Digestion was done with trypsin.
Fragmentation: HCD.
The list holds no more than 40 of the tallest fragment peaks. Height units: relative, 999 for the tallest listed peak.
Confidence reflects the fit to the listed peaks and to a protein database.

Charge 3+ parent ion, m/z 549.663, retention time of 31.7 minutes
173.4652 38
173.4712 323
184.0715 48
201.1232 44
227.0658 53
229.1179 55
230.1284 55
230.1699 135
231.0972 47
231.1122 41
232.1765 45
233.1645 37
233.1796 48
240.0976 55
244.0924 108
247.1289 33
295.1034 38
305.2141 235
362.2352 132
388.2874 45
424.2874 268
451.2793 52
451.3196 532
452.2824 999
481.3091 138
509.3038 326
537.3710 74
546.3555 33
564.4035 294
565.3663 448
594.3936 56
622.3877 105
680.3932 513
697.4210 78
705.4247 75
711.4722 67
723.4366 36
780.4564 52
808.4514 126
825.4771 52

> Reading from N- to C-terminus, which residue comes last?
K, that is, lysine.

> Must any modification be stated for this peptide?
Yes (an iTRAQ 8-plex tag on the N-terminus and an iTRAQ 8-plex tag on K8).

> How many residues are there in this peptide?
Number of residues: 8.

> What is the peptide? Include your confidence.
(itraq8)-FIDQQFLK(itraq8)
Probability: 99%

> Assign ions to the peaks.
int. ID-CO at 201.1232 | int. ID at 229.1179 | int. DQ at 244.0924 | cleaved tag at 305.2141 | a1 at 424.2874 | y1 at 451.3196 | b1 at 452.2824 | a2 at 537.3710 | y2 at 564.4035 | b2 at 565.3663 | b3 at 680.3932 | y3 at 711.4722 | a4 at 780.4564 | b4 at 808.4514